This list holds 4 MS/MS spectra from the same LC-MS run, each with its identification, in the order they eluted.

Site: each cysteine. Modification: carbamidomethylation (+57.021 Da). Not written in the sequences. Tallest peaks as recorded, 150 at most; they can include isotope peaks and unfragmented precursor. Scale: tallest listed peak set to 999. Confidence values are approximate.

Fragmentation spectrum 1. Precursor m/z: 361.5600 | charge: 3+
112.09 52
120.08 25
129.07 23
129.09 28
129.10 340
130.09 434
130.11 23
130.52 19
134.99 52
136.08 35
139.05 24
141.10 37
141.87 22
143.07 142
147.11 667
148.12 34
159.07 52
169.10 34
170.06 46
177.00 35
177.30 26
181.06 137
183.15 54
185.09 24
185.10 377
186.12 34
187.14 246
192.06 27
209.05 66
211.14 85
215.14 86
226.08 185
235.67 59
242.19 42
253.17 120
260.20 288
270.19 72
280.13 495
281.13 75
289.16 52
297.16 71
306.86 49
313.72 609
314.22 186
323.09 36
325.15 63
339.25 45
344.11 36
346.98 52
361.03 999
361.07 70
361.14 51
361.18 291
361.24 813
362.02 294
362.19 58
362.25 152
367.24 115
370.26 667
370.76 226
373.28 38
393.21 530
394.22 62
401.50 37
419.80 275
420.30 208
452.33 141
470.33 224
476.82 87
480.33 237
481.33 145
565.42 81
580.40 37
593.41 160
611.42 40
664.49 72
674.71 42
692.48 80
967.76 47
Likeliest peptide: ENVIRPILK at M+1, probable
Fragment matches: [(147.11, "y1"), (260.20, "y2"), (373.28, "y3"), (187.14, "y3(2+)"), (470.33, "y4"), (235.67, "y4(2+)"), (313.72, "y5(2+)"), (370.26, "y6(2+)"), (419.80, "y7(2+)"), (476.82, "y8(2+)"), (129.10, "y1-H2O"), (130.09, "y1-NH3"), (242.19, "y2-H2O"), (226.08, "b2-H2O"), (325.15, "b3-H2O"), (183.15, "internal-PI-CO"), (211.14, "internal-PI"), (270.19, "internal-IR"), (480.33, "internal-IRPI"), (112.09, "imm R-NH3"), (130.11, "y1-H2O 13C"), (148.12, "y1 13C"), (314.22, "y5(2+) 13C"), (370.76, "y6(2+) 13C"), (420.30, "y7(2+) 13C"), (481.33, "internal-IRPI 13C")]

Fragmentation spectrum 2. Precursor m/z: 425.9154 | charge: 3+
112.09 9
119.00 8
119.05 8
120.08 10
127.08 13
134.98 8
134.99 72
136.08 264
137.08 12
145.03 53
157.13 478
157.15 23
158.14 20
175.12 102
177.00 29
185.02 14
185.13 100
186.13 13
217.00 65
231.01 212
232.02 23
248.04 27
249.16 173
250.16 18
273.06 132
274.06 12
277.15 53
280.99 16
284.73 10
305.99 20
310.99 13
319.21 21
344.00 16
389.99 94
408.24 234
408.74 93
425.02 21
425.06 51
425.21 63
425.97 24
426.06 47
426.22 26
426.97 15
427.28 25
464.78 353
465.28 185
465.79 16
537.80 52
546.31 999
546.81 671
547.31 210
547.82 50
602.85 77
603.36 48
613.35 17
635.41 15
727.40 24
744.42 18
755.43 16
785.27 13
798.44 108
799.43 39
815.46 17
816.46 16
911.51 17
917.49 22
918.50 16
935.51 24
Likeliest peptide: ALYLANWIRR, secure
Fragment matches: [(175.12, "y1"), (744.42, "y5"), (815.46, "y6"), (408.24, "y6(2+)"), (464.78, "y7(2+)"), (546.31, "y8(2+)"), (602.85, "y9(2+)"), (185.13, "b2"), (613.35, "y4-NH3"), (727.40, "y5-NH3"), (798.44, "y6-NH3"), (911.51, "y7-NH3"), (537.80, "y8-NH3(2+)"), (157.13, "a2"), (249.16, "internal-LY-CO"), (277.15, "internal-LY"), (112.09, "imm R-NH3"), (136.08, "imm Y"), (137.08, "imm Y 13C"), (158.14, "a2 13C"), (186.13, "b2 13C"), (250.16, "internal-LY-CO 13C"), (408.74, "y6(2+) 13C"), (465.28, "y7(2+) 13C"), (465.79, "y7(2+) 13C2"), (546.81, "y8(2+) 13C"), (547.31, "y8(2+) 13C2"), (547.82, "y8(2+) 13C3"), (603.36, "y9(2+) 13C"), (816.46, "y6 13C")]

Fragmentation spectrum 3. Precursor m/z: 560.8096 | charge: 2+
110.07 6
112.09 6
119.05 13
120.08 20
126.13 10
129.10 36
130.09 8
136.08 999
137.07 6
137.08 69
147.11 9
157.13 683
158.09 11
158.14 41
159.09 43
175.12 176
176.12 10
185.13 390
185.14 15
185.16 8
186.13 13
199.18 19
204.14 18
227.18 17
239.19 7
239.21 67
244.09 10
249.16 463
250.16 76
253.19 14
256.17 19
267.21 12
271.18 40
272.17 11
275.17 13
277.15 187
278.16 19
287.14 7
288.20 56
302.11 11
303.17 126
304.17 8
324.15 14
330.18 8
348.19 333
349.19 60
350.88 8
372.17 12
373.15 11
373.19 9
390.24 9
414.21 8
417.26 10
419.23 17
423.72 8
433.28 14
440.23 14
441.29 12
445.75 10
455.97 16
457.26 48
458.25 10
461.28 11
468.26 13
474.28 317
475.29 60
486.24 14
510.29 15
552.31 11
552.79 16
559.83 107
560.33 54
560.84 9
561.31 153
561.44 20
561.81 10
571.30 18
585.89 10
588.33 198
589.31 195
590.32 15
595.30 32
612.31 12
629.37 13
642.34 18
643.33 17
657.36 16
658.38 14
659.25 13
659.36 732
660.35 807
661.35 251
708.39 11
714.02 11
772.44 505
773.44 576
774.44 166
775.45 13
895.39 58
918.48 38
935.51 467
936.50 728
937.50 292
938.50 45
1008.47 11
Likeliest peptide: ALYLAN[+0.9840]WIR, probable; alternatively ALYLANWIR at M+1, outside chance
Either deamidation, or the instrument picked a heavier isotope.
Fragment matches for the leading candidate: [(175.12, "y1"), (288.20, "y2"), (474.28, "y3"), (589.31, "y4"), (660.35, "y5"), (773.44, "y6"), (936.50, "y7"), (185.13, "b2"), (348.19, "b3"), (461.28, "b4"), (158.09, "y1-NH3"), (271.18, "y2-NH3"), (457.26, "y3-NH3"), (571.30, "y4-H2O"), (330.18, "b3-H2O"), (157.13, "a2"), (433.28, "a4"), (249.16, "internal-LY-CO"), (277.15, "internal-LY"), (302.11, "internal-N[+0.9840]W"), (373.15, "internal-AN[+0.9840]W"), (390.24, "internal-LYL"), (112.09, "imm R-NH3"), (136.08, "imm Y"), (159.09, "imm W"), (137.08, "imm Y 13C"), (158.14, "a2 13C"), (176.12, "y1 13C"), (186.13, "b2 13C"), (250.16, "internal-LY-CO 13C"), (278.16, "internal-LY 13C"), (349.19, "b3 13C"), (475.29, "y3 13C"), (590.32, "y4 13C"), (661.35, "y5 13C"), (774.44, "y6 13C"), (937.50, "y7 13C"), (938.50, "y7 13C2")]

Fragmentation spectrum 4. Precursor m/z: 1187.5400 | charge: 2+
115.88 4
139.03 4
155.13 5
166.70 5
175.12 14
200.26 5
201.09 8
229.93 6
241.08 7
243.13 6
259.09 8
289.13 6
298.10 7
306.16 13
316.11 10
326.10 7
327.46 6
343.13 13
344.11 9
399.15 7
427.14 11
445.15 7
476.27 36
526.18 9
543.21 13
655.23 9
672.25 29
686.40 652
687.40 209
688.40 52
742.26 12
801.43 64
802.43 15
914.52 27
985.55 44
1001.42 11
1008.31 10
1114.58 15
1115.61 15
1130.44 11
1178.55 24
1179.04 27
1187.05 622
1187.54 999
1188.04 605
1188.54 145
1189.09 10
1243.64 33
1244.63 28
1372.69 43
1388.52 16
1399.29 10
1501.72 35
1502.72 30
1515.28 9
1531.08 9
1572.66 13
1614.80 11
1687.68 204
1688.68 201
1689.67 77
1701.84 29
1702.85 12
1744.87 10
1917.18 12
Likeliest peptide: [+42.0106]-GEDAEESLEEEEALDPLGIMR, probable
Fragment matches: [(175.12, "y1"), (306.16, "y2"), (476.27, "y4"), (686.40, "y6"), (801.43, "y7"), (914.52, "y8"), (985.55, "y9"), (1114.58, "y10"), (1243.64, "y11"), (1372.69, "y12"), (1501.72, "y13"), (1614.80, "y14"), (1701.84, "y15"), (344.11, "b3"), (289.13, "y2-NH3"), (326.10, "b3-H2O"), (526.18, "b5-H2O"), (655.23, "b6-H2O"), (742.26, "b7-H2O"), (201.09, "a2"), (316.11, "a3"), (241.08, "internal-EE-H2O"), (243.13, "internal-LE"), (259.09, "internal-EE"), (445.15, "internal-EDAE"), (687.40, "y6 13C"), (688.40, "y6 13C2"), (802.43, "y7 13C"), (1502.72, "y13 13C"), (1702.85, "y15 13C")]

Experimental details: The sample was prepared from Homo sapiens. Cleaved with trypsin. Fragmentation by HCD.